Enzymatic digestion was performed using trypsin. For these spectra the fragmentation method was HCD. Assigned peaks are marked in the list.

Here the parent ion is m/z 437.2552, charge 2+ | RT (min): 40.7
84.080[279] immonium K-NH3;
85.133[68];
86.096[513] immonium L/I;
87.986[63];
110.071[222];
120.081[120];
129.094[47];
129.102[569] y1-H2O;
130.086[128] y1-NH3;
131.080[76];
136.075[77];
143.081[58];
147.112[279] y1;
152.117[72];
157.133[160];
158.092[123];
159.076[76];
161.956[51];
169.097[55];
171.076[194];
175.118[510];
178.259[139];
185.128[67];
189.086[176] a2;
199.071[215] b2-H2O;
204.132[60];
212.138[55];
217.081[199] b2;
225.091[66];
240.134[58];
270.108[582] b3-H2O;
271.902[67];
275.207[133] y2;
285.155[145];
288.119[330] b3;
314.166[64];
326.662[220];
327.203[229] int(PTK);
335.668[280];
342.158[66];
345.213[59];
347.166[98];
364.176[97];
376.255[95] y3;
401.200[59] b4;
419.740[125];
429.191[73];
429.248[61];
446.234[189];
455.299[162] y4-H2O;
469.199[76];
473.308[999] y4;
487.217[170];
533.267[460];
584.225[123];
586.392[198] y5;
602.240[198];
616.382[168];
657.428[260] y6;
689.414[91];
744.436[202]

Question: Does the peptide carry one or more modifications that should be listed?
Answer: Yes, deamidation on N1.

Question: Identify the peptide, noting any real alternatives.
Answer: N[Deamidated]TAIPTKK
Confidence: 98%

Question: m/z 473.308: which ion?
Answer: You are looking at y4 at m/z 473.308, which corresponds to the last 4 residues (PTKK), charge 1+.

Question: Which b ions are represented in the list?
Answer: b2, b3 and b4.

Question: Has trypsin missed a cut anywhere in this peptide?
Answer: 1 missed, following K7.